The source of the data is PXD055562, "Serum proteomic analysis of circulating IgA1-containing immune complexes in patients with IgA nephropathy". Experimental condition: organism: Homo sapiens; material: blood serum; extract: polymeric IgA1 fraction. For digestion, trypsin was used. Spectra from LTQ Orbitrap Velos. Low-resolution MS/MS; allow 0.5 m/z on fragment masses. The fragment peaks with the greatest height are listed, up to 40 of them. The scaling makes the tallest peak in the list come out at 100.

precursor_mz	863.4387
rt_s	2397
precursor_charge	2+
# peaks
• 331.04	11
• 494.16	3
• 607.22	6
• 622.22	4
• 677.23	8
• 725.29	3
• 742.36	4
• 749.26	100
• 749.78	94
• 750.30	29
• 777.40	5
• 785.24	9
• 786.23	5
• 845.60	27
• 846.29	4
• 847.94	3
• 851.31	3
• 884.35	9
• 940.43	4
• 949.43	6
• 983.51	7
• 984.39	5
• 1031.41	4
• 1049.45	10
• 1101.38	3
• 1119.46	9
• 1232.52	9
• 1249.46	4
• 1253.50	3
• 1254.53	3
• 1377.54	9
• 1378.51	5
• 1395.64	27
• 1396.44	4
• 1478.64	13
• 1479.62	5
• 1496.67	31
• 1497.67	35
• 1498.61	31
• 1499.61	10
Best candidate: LAEYSLGNTGLLYTPN - confident, 99%
Modifications: none
Elemental formula: C78H120N18O26
Monoisotopic mass: 1724.8621 Da
Precursor neutral mass: 1724.863 Da
Peptide ends: one end was not made by the enzyme
Residues whose order the peaks leave open: L1-Y4, S5-L6, G7-T9, G10-L11, P15-N16
Matched peaks: y3 = 331.04, y4 = 494.16, y5 = 607.22, b6 = 677.23, y7 = 777.40, b9 = 949.43, y10-18 = 1031.41, y10 = 1049.45, b11-18 = 1101.38, b11 = 1119.46, b12 or y12-17 = 1232.52, y12 = 1249.46, b13-18 = 1377.54, b13-18 13C = 1378.51, b13 = 1395.64, b13 13C = 1396.44, b14-18 = 1478.64, b14 = 1496.67, b14 13C = 1497.67